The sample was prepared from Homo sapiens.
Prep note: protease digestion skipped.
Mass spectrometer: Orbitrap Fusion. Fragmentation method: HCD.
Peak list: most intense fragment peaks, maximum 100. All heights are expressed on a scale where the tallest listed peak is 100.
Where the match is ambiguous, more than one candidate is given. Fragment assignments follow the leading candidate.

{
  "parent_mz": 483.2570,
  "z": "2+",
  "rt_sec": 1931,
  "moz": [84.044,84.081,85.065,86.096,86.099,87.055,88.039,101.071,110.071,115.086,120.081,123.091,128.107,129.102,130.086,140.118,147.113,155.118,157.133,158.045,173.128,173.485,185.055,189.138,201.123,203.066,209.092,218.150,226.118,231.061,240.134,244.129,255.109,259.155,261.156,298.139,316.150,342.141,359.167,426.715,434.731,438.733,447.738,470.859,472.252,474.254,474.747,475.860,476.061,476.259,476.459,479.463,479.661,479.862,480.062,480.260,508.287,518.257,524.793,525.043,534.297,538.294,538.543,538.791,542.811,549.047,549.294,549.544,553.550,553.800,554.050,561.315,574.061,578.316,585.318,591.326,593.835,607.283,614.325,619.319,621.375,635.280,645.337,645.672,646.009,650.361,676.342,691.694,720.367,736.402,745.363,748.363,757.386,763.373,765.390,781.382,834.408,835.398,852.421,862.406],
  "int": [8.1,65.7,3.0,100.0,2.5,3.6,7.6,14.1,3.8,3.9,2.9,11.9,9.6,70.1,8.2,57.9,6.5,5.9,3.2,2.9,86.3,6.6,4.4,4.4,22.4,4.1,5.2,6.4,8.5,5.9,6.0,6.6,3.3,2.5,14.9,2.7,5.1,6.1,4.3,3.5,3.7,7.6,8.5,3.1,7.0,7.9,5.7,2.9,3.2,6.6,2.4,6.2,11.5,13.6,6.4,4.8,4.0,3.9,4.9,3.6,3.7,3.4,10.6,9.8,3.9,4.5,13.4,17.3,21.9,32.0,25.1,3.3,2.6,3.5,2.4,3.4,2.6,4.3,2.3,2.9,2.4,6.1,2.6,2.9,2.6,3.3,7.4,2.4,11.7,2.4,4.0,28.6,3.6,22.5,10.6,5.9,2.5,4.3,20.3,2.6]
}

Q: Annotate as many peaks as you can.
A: y2 = 218.15; y5 = 650.36; y6 = 765.39; y7 = 852.42; y7^2+ = 426.72; b2 = 201.12; b3 = 316.15; b4 = 472.25; b5 = 619.32; b6 = 748.36; b7^2+ = 438.73; y7-H2O = 834.41; y7-NH3 = 835.40; b3-H2O = 298.14; a2 = 173.13; a5 = 591.33; a6 = 720.37; parent-H2O^2+ = 474.25; parent-NH3^2+ = 474.75; int(SDR) = 359.17; int(RFEK) = 561.32; imm E-H2O = 84.04; imm K-NH3 = 84.08; imm L/I = 86.10; imm D = 88.04; imm F = 120.08

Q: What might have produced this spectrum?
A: LSDRFEKA
Chance of being right: 99%